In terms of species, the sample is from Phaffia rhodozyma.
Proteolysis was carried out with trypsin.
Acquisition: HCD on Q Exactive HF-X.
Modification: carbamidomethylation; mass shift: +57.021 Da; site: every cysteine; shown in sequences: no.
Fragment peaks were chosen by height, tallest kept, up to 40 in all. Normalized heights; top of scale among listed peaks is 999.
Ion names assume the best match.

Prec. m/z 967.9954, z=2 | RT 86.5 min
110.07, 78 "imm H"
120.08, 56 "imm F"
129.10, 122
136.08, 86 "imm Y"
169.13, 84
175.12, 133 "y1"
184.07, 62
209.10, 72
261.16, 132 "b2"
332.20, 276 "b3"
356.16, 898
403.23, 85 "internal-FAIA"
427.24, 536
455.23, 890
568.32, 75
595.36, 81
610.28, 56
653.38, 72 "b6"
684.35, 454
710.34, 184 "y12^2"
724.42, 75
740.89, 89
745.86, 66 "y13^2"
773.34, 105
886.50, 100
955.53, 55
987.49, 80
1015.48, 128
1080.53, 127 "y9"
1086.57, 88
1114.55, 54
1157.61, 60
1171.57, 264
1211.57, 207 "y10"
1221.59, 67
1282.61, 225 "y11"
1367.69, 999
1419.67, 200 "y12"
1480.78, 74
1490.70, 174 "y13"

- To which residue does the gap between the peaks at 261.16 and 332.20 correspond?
  The distance between the peaks is 71.04, which fits the residue mass of alanine (A), 71.04.

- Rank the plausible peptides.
  LFAIAHAMLNEAYTVDR (99%)